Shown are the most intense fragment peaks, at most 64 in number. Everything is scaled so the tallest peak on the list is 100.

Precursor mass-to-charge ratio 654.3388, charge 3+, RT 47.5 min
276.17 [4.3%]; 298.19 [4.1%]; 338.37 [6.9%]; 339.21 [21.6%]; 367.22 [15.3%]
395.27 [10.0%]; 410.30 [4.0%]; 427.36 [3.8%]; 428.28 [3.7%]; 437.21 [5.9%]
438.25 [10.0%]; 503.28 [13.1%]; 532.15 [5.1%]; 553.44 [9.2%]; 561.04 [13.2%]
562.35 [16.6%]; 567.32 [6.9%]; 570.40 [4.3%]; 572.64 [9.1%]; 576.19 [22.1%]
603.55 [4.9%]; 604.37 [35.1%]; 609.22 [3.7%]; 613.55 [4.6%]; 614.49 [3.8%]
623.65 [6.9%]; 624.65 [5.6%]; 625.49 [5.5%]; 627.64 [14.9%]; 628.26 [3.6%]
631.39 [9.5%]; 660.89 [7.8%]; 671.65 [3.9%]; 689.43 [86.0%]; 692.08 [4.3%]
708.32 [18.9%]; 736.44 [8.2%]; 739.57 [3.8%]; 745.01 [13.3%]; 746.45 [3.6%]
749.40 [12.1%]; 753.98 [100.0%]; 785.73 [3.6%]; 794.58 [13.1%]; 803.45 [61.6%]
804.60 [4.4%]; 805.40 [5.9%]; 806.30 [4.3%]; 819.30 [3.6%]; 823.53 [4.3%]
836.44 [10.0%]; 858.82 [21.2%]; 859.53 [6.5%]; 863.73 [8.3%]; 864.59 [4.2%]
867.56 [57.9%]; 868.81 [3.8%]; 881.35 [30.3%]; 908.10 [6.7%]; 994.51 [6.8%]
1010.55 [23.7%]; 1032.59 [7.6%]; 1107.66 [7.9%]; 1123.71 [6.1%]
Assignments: 339.21 is b3-NH3 | 437.21 is b4-H2O | 438.25 is b4-NH3 | 503.28 is y14^3 | 532.15 is y9^2 | 561.04 is y5 or y10^2 | 604.37 is y11^2 | 627.64 is b12^2 | 660.89 is y12^2 | 689.43 is y13^2 | 708.32 is y6 | 736.44 is b7-H2O | 745.01 is y14-H2O^2 | 749.40 is b14-H2O^2 | 753.98 is y14^2 | 803.45 is y15^2 | 819.30 is y7-NH3 | 836.44 is y7 | 858.82 is y16-NH3^2 or y16-H2O^2 | 867.56 is y16^2
Top hit: QVQVEGLSGNIKFDQNGK, firm
Elemental formula: C84H137N25O29; Calculated mass: 1960.0014 Da; Mass error: -3.5 ppm; Matched intensity: 61%; Cleavages seen: 9 of 17; Order not fixed by the main ion series: Q1-V2, S8-G9, N10-I11, F13-K18

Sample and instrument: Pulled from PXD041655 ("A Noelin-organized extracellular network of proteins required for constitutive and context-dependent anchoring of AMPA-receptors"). Species in the dataset: Mus musculus and Rattus norvegicus. Conditions of this sample: method: Orbitrap Elite, nanoLC-MS/MS, CID top-10, positive; genotype: wild type; treatment: affinity purification with anti-GluA1-4 antibody mix. Protease for the digest: trypsin. For these spectra the fragmentation method was CID. The fragment scans are low resolution (about ±0.5 m/z).